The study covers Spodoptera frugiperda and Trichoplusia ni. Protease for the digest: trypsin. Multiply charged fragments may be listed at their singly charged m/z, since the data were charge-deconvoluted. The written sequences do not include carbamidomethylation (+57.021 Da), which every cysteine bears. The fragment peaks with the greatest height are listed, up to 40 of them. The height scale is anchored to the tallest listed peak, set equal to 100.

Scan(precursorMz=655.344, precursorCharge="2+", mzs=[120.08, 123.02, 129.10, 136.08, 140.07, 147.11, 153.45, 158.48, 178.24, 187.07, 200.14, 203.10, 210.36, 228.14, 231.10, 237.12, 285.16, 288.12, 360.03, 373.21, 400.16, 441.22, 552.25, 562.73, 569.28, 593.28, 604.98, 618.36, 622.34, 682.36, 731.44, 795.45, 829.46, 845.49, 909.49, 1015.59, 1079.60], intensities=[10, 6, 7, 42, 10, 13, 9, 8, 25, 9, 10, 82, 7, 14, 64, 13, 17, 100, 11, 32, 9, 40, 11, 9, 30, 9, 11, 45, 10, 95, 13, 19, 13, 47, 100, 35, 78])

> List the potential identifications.
TEGINILQM[Oxidation]FK
Assignment confidence: high, 99%

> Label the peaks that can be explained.
120.08 imm. F | 129.10 y1-H2O | 147.11 y1 | 187.07 internal EG | 200.14 internal IN-CO | 203.10 a2 | 228.14 internal IN | 231.10 b2 | 285.16 internal GIN | 288.12 b3 | 441.22 y3 | 552.25 y4-NH3 | 569.28 y4 | 618.36 y5-CH4SO | 682.36 y5 | 731.44 y6-CH4SO | 795.45 y6 | 845.49 y7-CH4SO | 909.49 y7 | 1015.59 y9-CH4SO | 1079.60 y9

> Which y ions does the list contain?
y1, y3, y4, y5, y6, y7 and y9.

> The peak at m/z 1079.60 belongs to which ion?
Peak at m/z 1079.60, assigned y9: the last 9 residues (GINILQMFK), charge 1+.